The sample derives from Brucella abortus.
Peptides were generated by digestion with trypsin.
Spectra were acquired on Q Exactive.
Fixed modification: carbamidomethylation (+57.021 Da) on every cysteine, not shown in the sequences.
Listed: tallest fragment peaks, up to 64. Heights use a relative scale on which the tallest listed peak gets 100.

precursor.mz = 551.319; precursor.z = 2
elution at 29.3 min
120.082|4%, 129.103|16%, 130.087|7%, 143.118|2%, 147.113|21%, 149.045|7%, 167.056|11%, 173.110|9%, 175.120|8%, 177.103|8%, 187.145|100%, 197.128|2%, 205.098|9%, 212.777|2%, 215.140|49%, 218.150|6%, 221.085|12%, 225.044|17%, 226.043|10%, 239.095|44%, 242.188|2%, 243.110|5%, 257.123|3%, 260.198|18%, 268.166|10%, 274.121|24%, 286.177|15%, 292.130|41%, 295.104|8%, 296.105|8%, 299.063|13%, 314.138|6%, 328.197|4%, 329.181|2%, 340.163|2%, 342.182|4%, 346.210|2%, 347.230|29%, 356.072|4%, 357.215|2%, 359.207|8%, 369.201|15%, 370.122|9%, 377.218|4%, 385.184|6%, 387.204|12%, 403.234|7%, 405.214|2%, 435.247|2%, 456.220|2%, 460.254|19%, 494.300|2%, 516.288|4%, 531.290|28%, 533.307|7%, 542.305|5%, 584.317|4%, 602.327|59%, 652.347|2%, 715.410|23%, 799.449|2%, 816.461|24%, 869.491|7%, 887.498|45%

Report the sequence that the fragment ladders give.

The neutral mass is 1100.623 Da for the 2+ precursor at m/z 551.319.

y ladder, read from the C-terminal end, beginning with water plus a proton (19.018):
y1 147.113: +128.095 = K
y2 218.150: +71.037 = A
y3 346.210: +128.060 = Q
y4 403.234: +57.024 = G
y5 460.254: +57.020 = G
y6 531.290: +71.036 = A
y7 602.327: +71.037 = A
y8 715.410: +113.083 = L/I
y9 816.461: +101.051 = T
y10 887.498: +71.037 = A
MH+ - last y ion: 214.13 = maybe L/I + T; order not shown

We read the b series from the N-terminus, starting from a proton (1.007):
b2 215.140: +214.133 = maybe L/I + T; order not shown
b3 286.177: +71.037 = A

What the steps support is {214.133}ATLAAGGQAK; they leave the rest open. Mass does not tell L from I, so L stands for either.

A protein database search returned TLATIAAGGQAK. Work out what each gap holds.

214.133 = TL (calculated 214.132)
Peptide mass: 1100.619 Da (calculated).

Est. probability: 99%
Peak annotations: 129.103 -> y1-H2O+, 130.087 -> y1-NH3+, 147.113 -> y1+, 187.145 -> a2+, 197.128 -> b2-H2O+, 215.140 -> b2+, 218.150 -> y2+, 243.110 -> internal GGQ, 257.123 -> internal GQA, 268.166 -> b3-H2O+, 286.177 -> b3+, 328.197 -> y3-H2O+, 329.181 -> y3-NH3+, 346.210 -> y3+, 357.215 -> internal ATIA, 403.234 -> y4+, 435.247 -> y10-H2O++, 460.254 -> y5+, 531.290 -> y6+, 602.327 -> y7+, 715.410 -> y8+, 816.461 -> y9+, 869.491 -> y10-H2O+, 887.498 -> y10+